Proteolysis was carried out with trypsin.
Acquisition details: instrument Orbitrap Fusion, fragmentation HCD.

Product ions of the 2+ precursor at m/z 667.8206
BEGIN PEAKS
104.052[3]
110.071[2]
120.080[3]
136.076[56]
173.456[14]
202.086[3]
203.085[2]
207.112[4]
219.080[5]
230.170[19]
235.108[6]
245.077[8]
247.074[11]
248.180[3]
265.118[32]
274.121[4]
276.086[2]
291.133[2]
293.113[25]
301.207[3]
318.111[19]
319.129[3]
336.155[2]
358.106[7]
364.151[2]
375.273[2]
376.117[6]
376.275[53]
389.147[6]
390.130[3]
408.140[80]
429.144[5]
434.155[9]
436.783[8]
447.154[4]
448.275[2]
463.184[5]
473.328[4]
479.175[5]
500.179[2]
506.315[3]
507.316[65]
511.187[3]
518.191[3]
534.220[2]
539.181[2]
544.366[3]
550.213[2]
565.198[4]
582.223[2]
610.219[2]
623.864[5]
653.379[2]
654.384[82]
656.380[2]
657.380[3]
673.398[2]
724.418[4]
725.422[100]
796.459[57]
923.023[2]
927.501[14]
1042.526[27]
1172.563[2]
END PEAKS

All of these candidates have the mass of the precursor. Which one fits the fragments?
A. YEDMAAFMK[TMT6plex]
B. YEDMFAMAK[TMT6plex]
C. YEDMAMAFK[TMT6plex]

Candidate A. A count of matched b and y ions gives 11 for A, 7 for B and 9 for C.

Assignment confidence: 99%
Fragment matches: immonium M = 104.052 | immonium F = 120.080 | immonium Y = 136.076 | MA internal = 203.085 | DM-CO internal = 219.080 | whole tag = 230.170 | ED internal = 245.077 | DM internal = 247.074 | a2+ = 265.118 | MAA internal = 274.121 | b2+ = 293.113 | DMA internal = 318.111 | EDM-H2O internal = 358.106 | EDM internal = 376.117 | y1+ = 376.275 | DMAA internal = 389.147 | b3-H2O+ = 390.130 | b3+ = 408.140 | EDMA internal = 447.154 | y2+ = 507.316 | a4+ = 511.187 | b4+ = 539.181 | a5+ = 582.223 | b5+ = 610.219 | y3+ = 654.384 | y4+ = 725.422 | y5+ = 796.459 | y6+ = 927.501 | y7+ = 1042.526